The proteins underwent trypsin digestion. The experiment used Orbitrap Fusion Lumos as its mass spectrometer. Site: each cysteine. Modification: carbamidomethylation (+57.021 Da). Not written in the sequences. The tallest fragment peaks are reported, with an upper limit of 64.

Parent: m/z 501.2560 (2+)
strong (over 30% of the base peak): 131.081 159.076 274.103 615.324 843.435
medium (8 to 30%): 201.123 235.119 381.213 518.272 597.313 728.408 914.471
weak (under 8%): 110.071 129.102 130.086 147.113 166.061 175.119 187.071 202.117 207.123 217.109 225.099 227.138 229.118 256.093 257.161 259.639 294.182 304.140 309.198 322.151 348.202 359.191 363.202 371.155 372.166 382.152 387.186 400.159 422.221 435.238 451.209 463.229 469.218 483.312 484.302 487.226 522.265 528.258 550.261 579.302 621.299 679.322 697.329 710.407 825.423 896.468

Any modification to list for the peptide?
Modifications to report: none.

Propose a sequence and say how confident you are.
SADLPHSFK 99%

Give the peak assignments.
* 615.324 = y5
* 274.103 = b3
* 131.081 = a2
* 843.435 = y7
* 159.076 = b2
* 381.213 = y3
* 235.119 = int PH
* 728.408 = y6
* 518.272 = y4
* 597.313 = y5-H2O
* 201.123 = int DL-CO
* 914.471 = y8
* 147.113 = y1
* 322.151 = int PHS
* 825.423 = y7-H2O
* 469.218 = int PHSF
* 129.102 = y1-H2O
* 130.086 = y1-NH3
* 359.191 = a4
* 463.229 = int DLPH
* 225.099 = int HS
* 294.182 = y2
* 207.123 = int PH-CO
* 422.221 = y7(2+)
* 187.071 = int AD
* 435.238 = int LPHS
* 363.202 = y3-H2O
* 896.468 = y8-H2O
* 110.071 = imm H
* 256.093 = b3-H2O
* 387.186 = b4
* 229.118 = int DL
* 372.166 = int HSF
* 259.639 = y4(2+)
* 621.299 = b6
* 304.140 = int PHS-H2O
* 348.202 = int LPH

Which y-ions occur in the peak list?
y1, y2, y3, y4, y5, y6, y7 and y8.